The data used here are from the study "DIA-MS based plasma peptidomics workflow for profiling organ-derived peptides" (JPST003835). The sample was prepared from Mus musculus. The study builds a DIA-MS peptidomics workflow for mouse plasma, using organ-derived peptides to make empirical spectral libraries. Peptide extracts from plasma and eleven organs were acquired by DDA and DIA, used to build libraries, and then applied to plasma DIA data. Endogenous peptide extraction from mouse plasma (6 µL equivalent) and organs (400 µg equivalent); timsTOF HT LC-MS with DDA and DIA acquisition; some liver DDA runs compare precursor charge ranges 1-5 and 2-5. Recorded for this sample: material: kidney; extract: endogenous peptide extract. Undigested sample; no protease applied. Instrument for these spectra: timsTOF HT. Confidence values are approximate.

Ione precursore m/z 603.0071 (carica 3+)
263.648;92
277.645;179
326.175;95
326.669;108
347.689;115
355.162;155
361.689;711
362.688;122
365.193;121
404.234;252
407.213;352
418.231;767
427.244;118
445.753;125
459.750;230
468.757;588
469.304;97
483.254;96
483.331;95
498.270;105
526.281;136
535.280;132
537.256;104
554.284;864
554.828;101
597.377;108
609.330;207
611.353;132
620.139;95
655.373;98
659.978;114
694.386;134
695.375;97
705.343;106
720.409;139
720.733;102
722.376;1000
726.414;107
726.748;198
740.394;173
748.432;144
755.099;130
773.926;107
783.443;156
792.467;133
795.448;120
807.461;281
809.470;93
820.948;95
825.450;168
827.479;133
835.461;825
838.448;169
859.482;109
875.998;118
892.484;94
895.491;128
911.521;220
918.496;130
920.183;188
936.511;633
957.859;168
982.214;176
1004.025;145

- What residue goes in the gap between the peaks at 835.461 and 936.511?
  Here the gap is 101.050, a match for threonine (T) with its residue mass of 101.048.

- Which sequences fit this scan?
  [Acetyl]-AHRFPALTPEQKKEL 90%

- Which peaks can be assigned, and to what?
  b4^2+	277.645
b5^2+	326.175
internal PEQ	355.162
b6^2+	361.689
b3	407.213
b7^2+	418.231
y7-H2O^2+	427.244
b8-H2O^2+	459.750
b8^2+	468.757
internal PEQK	483.254
b4-NH3	537.256
b4	554.284
internal PEQKK	611.353
b6-NH3	705.343
b6	722.376
internal PEQKKE	740.394
b13^2+	773.926
a7	807.461
b7	835.461
b14^2+	838.448
b8-H2O	918.496
b8	936.511